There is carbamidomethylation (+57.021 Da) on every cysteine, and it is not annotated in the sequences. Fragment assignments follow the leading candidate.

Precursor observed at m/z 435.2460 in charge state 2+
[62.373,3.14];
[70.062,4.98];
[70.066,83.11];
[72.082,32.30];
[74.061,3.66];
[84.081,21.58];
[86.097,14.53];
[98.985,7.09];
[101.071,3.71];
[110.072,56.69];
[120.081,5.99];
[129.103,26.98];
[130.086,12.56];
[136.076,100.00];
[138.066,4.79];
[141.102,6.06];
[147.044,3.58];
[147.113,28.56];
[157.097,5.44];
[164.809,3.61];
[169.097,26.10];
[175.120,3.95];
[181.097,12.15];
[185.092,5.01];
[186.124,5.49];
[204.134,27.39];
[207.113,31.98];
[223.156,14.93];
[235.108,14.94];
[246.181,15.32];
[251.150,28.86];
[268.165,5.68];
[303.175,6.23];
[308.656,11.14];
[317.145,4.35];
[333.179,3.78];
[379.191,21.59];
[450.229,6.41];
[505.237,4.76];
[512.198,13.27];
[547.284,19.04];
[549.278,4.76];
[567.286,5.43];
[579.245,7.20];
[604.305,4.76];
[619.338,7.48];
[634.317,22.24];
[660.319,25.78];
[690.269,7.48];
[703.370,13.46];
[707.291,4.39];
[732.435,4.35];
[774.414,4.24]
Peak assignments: 147.11 [y1 +K], 204.13 [y2 +G], 619.34 [y6], 251.15 [b2 +HL], 567.29 [b5 +TNT], 129.10 [y1-H2O], 130.09 [y1-NH3], 186.12 [y2-H2O], 549.28 [b5-H2O], 223.16 [a2], 317.15 [TNT internal], 72.08 [immonium V], 74.06 [immonium T], 84.08 [immonium K-NH3], 86.10 [immonium L/I], 110.07 [immonium H]
Top hit: HLTNTVGK
P(correct): 0.98
PTMs: none; Calculated mass: 868.4767 Da; Precursor error: +0.9 ppm; Matched intensity: 36%; Backbone bonds with an ion: 4 of 7; Protein match: RL10, ribosomal protein 10 60S large ribosomal subunit (RL10, B8C3Y3); Observed mass: 868.477 Da; Residues the ladder does not order: H1-L2, T3-T5

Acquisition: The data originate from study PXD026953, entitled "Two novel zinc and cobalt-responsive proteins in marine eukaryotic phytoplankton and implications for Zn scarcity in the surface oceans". Protein cleavage by trypsin. The mass spectrometer used for acquisition was Q Exactive.